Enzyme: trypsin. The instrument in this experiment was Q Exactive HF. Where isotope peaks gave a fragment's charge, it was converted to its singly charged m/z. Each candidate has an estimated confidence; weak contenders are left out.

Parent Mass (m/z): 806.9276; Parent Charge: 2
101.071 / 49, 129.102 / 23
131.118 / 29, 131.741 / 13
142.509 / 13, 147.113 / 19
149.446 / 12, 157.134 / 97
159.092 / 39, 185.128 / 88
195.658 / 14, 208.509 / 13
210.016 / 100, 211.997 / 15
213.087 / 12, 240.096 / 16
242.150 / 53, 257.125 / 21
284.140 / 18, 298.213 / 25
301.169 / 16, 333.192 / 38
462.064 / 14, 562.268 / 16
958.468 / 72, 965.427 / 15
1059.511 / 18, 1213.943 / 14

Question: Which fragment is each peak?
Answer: y1 +K 147.113, y2 +W 333.192, y4 +ND 562.268, y7 +PWL 958.468, y8 +T 1059.511, b2 +AL 185.128, b3 +L 298.213, y1-H2O 129.102, a2 157.134, int LQ 242.150, int QQ 257.125, int PW 284.140, imm(Q) 101.071, imm(W) 159.092

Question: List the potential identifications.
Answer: ALLQQTPWLNDWK
Estimated probability: 0.99
Could also be: nothing close

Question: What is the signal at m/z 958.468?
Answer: The peak at m/z 958.468 is the ion y7, which here means the last 7 residues (PWLNDWK), charge 1+.